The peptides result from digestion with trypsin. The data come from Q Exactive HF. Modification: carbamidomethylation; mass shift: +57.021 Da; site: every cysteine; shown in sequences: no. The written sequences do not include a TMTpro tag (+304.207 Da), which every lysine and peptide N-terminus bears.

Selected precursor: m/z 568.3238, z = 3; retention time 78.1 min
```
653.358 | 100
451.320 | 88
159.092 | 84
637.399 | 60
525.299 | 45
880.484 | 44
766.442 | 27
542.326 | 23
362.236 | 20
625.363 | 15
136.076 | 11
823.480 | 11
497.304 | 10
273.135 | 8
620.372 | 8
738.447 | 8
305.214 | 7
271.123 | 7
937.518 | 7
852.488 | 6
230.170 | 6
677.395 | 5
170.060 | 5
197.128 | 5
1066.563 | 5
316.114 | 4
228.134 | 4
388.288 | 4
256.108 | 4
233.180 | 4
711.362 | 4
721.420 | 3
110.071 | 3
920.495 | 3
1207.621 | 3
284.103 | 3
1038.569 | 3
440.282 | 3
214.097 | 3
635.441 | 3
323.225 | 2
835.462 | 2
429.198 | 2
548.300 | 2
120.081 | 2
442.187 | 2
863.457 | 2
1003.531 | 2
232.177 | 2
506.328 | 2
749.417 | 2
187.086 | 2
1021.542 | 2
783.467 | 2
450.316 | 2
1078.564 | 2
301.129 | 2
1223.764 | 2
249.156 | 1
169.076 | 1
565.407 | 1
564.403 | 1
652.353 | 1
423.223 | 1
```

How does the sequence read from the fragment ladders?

Taking the precursor at m/z 568.3238 with its charge of 3+, we get a neutral mass of 1701.950 Da.

The y series goes from the C-terminus, and its starting value is water plus a proton (19.018):
y1 451.320: +432.302 = K(+304.21)
y2 637.399: +186.079 = W
y3 823.480: +186.081 = W
y4 937.518: +114.038 = N
Intact peptide (MH+) less the final y ion: 765.44 = a gap of unknown composition

b ions read from the N-terminal end; the starting point is a proton (1.007):
b1 362.236: +361.229 = G with the terminal +304.21
b2 525.299: +163.063 = Y
b3 653.358: +128.059 = Q
b4 766.442: +113.084 = L/I
b5 880.484: +114.042 = N
b6 1066.563: +186.079 = W
What remains between the final b ion and the whole peptide (MH+, less water)? 618.38 = perhaps K(+304.21) + W (order unknown)

It matches GYQINWWK, which is 1701.949 Da by calculation. The steps do not tell L from I, so the letters chosen there are not shown by the ladders.

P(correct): 0.99
Peak annotations: 653.358 b3, 451.320 y1, 159.092 immonium W, 637.399 y2, 525.299 b2, 880.484 b5, 766.442 b4, 362.236 b1, 625.363 a3, 136.076 immonium Y, 823.480 y3, 497.304 a2, 273.135 NW-CO internal, 620.372 y2-NH3, 738.447 a4, 305.214 whole tag, 937.518 y4, 852.488 a5, 1066.563 b6, 228.134 IN internal, 920.495 y4-NH3, 1038.569 a6, 863.457 b5-NH3, 749.417 b4-NH3, 301.129 NW internal